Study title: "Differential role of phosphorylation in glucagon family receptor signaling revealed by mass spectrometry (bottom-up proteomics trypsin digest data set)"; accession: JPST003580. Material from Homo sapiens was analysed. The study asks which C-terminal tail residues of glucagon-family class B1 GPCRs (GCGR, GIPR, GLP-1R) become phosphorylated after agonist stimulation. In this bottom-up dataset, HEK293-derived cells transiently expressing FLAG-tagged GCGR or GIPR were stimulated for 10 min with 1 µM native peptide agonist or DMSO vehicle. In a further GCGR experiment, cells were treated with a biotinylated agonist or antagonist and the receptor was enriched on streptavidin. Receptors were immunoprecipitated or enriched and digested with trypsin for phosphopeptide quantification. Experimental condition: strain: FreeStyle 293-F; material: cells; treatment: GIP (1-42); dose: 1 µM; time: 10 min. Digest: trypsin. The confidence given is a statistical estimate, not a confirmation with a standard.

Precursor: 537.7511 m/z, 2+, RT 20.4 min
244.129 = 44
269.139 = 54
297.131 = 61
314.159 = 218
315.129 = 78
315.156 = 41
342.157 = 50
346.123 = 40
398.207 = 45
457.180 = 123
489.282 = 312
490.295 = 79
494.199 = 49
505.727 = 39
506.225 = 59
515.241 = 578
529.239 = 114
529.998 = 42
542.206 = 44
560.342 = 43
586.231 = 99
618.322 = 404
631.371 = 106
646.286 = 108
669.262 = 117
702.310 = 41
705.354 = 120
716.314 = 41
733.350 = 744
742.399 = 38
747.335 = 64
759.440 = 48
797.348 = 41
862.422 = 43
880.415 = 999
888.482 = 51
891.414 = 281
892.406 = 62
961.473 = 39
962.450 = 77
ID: [Carbamidomethyl]-HFDETVNR
Chance of being right: 55%
Lower-ranked matches: H[Carbamidomethyl]FDETVNR (confidence 35%)
Same sequence; the site is what is uncertain.
Source protein: Dolichyl-diphosphooligosaccharide--protein glycosyltransferase subunit 1 (RPN1, P04843)
Location: 495-502
Taxon: Homo sapiens
Neutral mass: 1073.488 Da
Peaks accounted for under the best match:
314.159: a2
342.157: b2
346.123: internal DET
457.180: b3
489.282: y4
529.239: precursor-NH3^2
586.231: b4
618.322: y5
669.262: b5-H2O
716.314: y6-NH3
733.350: y6
862.422: y7-H2O
880.415: y7